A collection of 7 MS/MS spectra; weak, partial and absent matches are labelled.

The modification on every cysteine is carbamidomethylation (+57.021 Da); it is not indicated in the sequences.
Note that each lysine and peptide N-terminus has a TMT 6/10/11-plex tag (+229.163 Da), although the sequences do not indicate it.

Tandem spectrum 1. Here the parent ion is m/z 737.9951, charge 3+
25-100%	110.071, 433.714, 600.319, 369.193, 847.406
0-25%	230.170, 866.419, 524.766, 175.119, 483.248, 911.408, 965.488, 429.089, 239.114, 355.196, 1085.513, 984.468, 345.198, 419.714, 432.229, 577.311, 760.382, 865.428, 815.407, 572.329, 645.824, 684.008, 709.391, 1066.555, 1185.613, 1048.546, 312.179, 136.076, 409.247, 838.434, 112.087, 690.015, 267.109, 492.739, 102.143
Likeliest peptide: DSPAHEVTHSNS[Phospho]GVYM[Oxidation]R 75%; DSPAHEVTHS[Phospho]NSGVYM[Oxidation]R 20%
Positional isomers that this scan does not fully resolve.
Labelled peaks (top candidate):
- 110.071: H immonium
- 433.714: b6²⁺
- 600.319: b4
- 369.193: b5²⁺
- 230.170: cleaved tag
- 866.419: b6
- 524.766: b8-H2O²⁺
- 175.119: y1
- 483.248: b7²⁺
- 911.408: y8-H3PO4
- 965.488: b7
- 239.114: int. TH
- 345.198: b1
- 432.229: b2
- 577.311: y5-CH4SO
- 136.076: Y immonium
- 112.087: R-NH3 immonium
- 267.109: int. HE

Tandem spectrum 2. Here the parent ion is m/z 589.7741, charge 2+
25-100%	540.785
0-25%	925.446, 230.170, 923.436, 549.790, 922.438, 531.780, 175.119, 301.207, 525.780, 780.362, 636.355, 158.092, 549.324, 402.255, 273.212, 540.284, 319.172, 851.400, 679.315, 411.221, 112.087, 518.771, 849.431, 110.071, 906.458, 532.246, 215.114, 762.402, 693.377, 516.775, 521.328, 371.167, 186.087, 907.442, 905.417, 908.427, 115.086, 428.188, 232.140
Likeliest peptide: ATFSGS[Phospho]SGR 95%
Mods: phosphorylation on S6
Theoretical neutral mass: 1177.5332 Da
Precursor mass error: +0.4 ppm
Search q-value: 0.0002
Labelled peaks:
- 540.785: precursor-H3PO4²⁺
- 230.170: cleaved tag
- 175.119: y1
- 301.207: b1
- 780.362: y8-H3PO4
- 636.355: b4
- 158.092: y1-NH3
- 549.324: b3
- 402.255: b2
- 273.212: a1
- 319.172: y3
- 679.315: y7-H3PO4
- 112.087: R-NH3 immonium
- 849.431: b7-H3PO4
- 906.458: b8-H3PO4
- 532.246: y6-H3PO4
- 215.114: y2-NH3
- 762.402: b6-H3PO4
- 693.377: b5
- 521.328: a3
- 232.140: y2

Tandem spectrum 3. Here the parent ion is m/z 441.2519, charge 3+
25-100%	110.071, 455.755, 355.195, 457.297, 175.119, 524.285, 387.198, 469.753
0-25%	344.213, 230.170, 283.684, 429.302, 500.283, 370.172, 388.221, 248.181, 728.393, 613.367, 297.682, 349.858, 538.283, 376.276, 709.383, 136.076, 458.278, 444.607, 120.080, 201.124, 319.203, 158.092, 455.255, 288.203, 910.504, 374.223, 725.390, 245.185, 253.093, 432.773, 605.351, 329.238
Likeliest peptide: NIHDIIPDR 99%
Mods: only the fixed ones
Theoretical neutral mass: 1320.7353 Da
Precursor mass error: -1.1 ppm
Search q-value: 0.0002
Labelled peaks:
- 110.071: H immonium
- 355.195: b4²⁺
- 457.297: b2
- 175.119: y1
- 387.198: y3
- 344.213: b1
- 230.170: cleaved tag
- 429.302: a2
- 500.283: y4
- 370.172: y3-NH3
- 728.393: y6
- 613.367: y5
- 297.682: b3²⁺
- 709.383: b4
- 158.092: y1-NH3
- 253.093: int. HD

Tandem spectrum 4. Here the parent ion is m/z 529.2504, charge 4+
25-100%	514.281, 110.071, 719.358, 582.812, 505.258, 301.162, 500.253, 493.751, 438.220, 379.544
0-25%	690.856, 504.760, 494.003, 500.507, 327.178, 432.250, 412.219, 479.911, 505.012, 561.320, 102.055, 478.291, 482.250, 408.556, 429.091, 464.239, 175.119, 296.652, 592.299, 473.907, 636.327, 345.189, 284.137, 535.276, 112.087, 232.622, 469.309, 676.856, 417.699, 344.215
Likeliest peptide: MAVRPQDHSEGPHTS[Phospho]R 80%; MAVRPQDHSEGPHT[Phospho]SR 20%
Positional isomers that this scan does not fully resolve.
Labelled peaks (top candidate):
- 514.281: b7²⁺
- 110.071: H immonium
- 719.358: b11²⁺
- 582.812: b8²⁺
- 690.856: b10²⁺
- 504.760: precursor-H3PO4⁴⁺
- 432.250: b2
- 479.911: b11³⁺
- 505.012: precursor-H3PO4⁴⁺ M+1
- 102.055: E immonium
- 482.250: y4-H3PO4
- 175.119: y1
- 636.327: y6-H3PO4
- 345.189: y3-H3PO4
- 112.087: R-NH3 immonium
- 344.215: b4²⁺

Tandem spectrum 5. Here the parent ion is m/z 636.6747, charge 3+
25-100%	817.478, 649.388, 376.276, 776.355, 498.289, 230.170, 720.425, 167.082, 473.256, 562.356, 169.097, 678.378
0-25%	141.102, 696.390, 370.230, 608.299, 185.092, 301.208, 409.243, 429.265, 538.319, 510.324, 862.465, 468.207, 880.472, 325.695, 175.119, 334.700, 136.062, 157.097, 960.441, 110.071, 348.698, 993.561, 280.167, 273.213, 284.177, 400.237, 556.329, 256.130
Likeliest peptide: AQS[Phospho]PTPSLPASWK 99%
Mods: phosphorylation on S3
Theoretical neutral mass: 1906.9960 Da
Precursor mass error: +3.3 ppm
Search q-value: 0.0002
Labelled peaks:
- 817.478: y5
- 649.388: y3
- 376.276: y1
- 776.355: b5-H2O
- 498.289: b3-H3PO4
- 230.170: cleaved tag
- 720.425: y4
- 167.082: int. PS-H2O
- 562.356: y2
- 169.097: int. PA
- 141.102: int. PA-CO
- 696.390: b5-H3PO4
- 185.092: int. PS
- 301.208: b1
- 409.243: y5²⁺
- 429.265: b2
- 880.472: b7-H3PO4
- 157.097: int. PS-CO
- 960.441: b7-H2O
- 993.561: b8-H3PO4
- 273.213: a1
- 400.237: y5-H2O²⁺
- 256.130: int. PAS

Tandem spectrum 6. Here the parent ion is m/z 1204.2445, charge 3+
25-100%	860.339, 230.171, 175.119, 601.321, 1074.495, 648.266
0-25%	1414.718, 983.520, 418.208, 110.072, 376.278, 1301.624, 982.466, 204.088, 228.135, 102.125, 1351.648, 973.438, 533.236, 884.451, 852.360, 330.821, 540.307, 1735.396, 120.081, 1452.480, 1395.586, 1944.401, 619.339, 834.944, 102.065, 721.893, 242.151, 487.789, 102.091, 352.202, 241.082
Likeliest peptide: TNSS[Phospho]PSVNTTASGVEDLNIIQVTIPDDDNER 35%; TNSSPS[Phospho]VNTTASGVEDLNIIQVTIPDDDNER 35%; TNS[Phospho]SPSVNTTASGVEDLNIIQVTIPDDDNER 5%
Positional isomers that this scan does not fully resolve.
Labelled peaks (top candidate):
- 860.339: y7
- 230.171: cleaved tag
- 175.119: y1
- 601.321: b4-H3PO4
- 1074.495: y9
- 648.266: y5
- 1414.718: y12
- 418.208: y3
- 1301.624: y11
- 982.466: b7
- 1351.648: b11-H2O
- 973.438: y8
- 533.236: y4
- 884.451: b7-H3PO4

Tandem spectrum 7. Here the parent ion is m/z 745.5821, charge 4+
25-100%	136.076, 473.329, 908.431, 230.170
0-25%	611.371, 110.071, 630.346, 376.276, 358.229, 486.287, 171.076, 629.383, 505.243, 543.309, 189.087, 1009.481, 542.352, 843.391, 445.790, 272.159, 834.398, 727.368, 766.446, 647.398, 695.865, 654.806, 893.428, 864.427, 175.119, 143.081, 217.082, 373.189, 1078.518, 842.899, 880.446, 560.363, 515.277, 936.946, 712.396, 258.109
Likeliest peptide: QQGSDYTSTSEEEYGSHHSS[Phospho]PK 55%; QQGSDYTSTSEEEYGSHHS[Phospho]SPK 40%
Positional isomers that this scan does not fully resolve.
Labelled peaks (top candidate):
- 136.076: Y immonium
- 473.329: y2
- 908.431: b6
- 230.170: cleaved tag
- 110.071: H immonium
- 630.346: b4
- 376.276: y1
- 358.229: b1
- 486.287: b2
- 171.076: int. TS-H2O
- 629.383: y4-H3PO4
- 543.309: b3
- 189.087: int. TS
- 1009.481: b7
- 542.352: y3-H3PO4
- 766.446: y5-H3PO4
- 654.806: y9²⁺
- 864.427: y5
- 217.082: int. SE
- 842.899: y13-H3PO4²⁺

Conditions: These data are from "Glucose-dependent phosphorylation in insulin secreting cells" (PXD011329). This one is from Rattus norvegicus. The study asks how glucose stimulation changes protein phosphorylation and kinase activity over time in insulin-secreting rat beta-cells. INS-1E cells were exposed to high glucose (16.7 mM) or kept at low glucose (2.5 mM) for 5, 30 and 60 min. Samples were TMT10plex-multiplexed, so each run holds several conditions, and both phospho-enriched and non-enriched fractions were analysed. Proteins were proteolysed with trypsin. For these measurements the instrument was LTQ Orbitrap Elite.